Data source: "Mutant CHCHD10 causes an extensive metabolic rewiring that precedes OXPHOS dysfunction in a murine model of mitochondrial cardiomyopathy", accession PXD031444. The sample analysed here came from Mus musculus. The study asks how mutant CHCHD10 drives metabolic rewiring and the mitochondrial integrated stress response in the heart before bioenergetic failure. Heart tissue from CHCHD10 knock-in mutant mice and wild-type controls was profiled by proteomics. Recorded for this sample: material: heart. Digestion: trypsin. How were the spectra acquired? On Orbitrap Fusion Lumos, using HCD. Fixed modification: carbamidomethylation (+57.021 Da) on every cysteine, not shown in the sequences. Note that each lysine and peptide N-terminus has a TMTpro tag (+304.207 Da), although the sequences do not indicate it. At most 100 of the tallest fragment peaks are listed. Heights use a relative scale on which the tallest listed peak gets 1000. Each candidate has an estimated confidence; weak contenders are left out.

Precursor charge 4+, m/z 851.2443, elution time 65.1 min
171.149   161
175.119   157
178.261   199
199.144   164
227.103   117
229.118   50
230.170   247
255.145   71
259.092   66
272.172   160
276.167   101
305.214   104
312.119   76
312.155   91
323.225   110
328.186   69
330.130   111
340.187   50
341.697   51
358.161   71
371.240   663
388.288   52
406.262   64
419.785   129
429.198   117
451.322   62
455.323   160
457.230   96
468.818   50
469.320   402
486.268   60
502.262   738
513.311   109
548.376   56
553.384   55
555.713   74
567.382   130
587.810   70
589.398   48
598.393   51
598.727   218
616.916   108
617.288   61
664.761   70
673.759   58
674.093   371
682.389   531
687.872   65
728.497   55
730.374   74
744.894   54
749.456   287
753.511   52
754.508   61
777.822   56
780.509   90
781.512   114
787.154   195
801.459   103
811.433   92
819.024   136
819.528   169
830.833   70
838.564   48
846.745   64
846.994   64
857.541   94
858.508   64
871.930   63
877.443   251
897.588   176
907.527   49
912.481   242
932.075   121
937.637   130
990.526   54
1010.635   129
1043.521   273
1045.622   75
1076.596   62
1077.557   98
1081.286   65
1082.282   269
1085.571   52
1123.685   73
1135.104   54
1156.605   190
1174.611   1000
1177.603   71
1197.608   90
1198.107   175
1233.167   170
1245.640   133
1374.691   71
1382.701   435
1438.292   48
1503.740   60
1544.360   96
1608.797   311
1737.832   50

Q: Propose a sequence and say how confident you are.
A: TKVPVVKEPEPEIMTEPVDVPR (confidence 0.99)

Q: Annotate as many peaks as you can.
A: 371.240: y3, 682.389: y6, 1382.701: y12, 469.320: b3²⁺, 674.093: b10³⁺, 1608.797: y14, 749.456: b12³⁺, 1043.521: y9, 912.481: y8, 598.727: b8³⁺, 787.154: b13³⁺, 1156.605: y10, 897.588: b8²⁺, 1233.167: y19²⁺, 199.144: int VV, 171.149: int VV-CO, 272.172: y2, 175.119: y1, 937.637: b3, 567.382: b5²⁺, 419.785: b2²⁺, 1010.635: b10²⁺, 227.103: int EP, 616.916: b6²⁺, 305.214: cleaved tag, 857.541: int PVVKE, 811.433: y7, 312.155: int PVD, 555.713: b7³⁺, 1123.685: b12²⁺, 255.145: y2-NH3, 830.833: b14³⁺, 406.262: b1, 846.745: precursor-H2O⁴⁺, 846.994: precursor-NH3⁴⁺, 486.268: y4, 728.497: int KVPV, 1135.104: y17²⁺, 1085.571: y16²⁺, 341.697: y6²⁺, 1737.832: y15, 340.187: int PEI, 907.527: b16³⁺, 838.564: b2

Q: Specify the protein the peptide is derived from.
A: Ankyrin repeat domain-containing protein 1 (Ankrd1, Q9CR42), residues 102 to 123.